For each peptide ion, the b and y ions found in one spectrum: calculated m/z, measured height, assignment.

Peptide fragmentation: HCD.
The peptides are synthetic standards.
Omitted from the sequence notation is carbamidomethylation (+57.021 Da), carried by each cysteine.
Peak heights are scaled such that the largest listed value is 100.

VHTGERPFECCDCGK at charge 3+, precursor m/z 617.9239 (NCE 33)
* 147.113:8 <y1>
* 204.134:12 <y2>
* 237.135:54 <b2>
* 338.182:4 <b3>
* 364.165:27 <y3>
* 479.192:3 <y4>
* 524.246:1 <b5>
* 586.712:2 <y9^2>
* 639.223:4 <y5>
* 664.763:4 <y10^2>
* 729.284:2 <y11^2>
* 744.803:2 <b12^2>
* 757.795:28 <y12^2>
* 808.319:100 <y13^2>
* 876.848:5 <y14^2>
* 928.296:3 <y7>
* 1172.417:6 <y9>

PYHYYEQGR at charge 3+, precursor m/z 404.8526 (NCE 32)
* 175.119:71 <y1>
* 232.140:37 <y2>
* 245.124:6 <y4^2>
* 261.123:7 <b2>
* 281.126:8 <b4^2>
* 360.199:85 <y3>
* 398.182:100 <b3>
* 408.188:9 <y6^2>
* 476.717:19 <y7^2>
* 489.242:96 <y4>
* 558.249:7 <y8^2>
* 561.246:28 <b4>
* 652.305:62 <y5>
* 724.309:9 <b5>
* 815.368:54 <y6>

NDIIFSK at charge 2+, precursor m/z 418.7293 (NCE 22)
* 147.113:8 <y1>
* 230.077:55 <b2>
* 234.145:20 <y2>
* 247.652:1 <y4^2>
* 304.194:3 <y5^2>
* 343.161:26 <b3>
* 361.708:1 <y6^2>
* 381.213:56 <y3>
* 456.245:3 <b4>
* 494.297:100 <y4>
* 607.381:66 <y5>
* 722.408:23 <y6>

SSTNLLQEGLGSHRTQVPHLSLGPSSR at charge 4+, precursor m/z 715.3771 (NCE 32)
* 175.071:31 <b2>
* 175.119:45 <y1>
* 390.162:29 <b4>
* 446.236:14 <y4>
* 477.262:18 <y9^2>
* 503.246:65 <b5>
* 503.257:65 <y5>
* 525.788:51 <y10^2>
* 605.991:17 <y17^3>
* 616.330:27 <b6>
* 616.341:27 <y6>
* 662.692:44 <y19^3>
* 703.373:86 <y7>
* 705.707:47 <y20^3>
* 748.389:65 <b21^3>
* 748.393:65 <y21^3>
* 786.084:100 <b22^3>
* 786.088:100 <y22^3>
* 816.457:43 <y8>
* 823.782:25 <y23^3>
* 836.456:12 <y15^2>
* 837.442:20 <b24^3>
* 855.432:10 <b16^2>
* 861.797:13 <y24^3>
* 895.463:17 <b26^3>
* 908.482:33 <y17^2>
* 993.535:23 <y19^2>
* 1050.569:35 <y10>
* 1058.056:36 <y20^2>
* 1122.080:12 <b21^2>
* 1122.086:12 <y21^2>

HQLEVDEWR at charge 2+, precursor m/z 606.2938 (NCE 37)
* 175.119:37 <y1>
* 266.125:52 <b2>
* 361.198:100 <y2>
* 379.209:6 <b3>
* 490.241:56 <y3>
* 508.251:6 <b4>
* 605.268:16 <y4>
* 607.320:2 <b5>
* 704.336:28 <y5>
* 722.347:4 <b6>
* 833.379:34 <y6>
* 851.389:3 <b7>
* 946.463:79 <y7>
* 1074.521:37 <y8>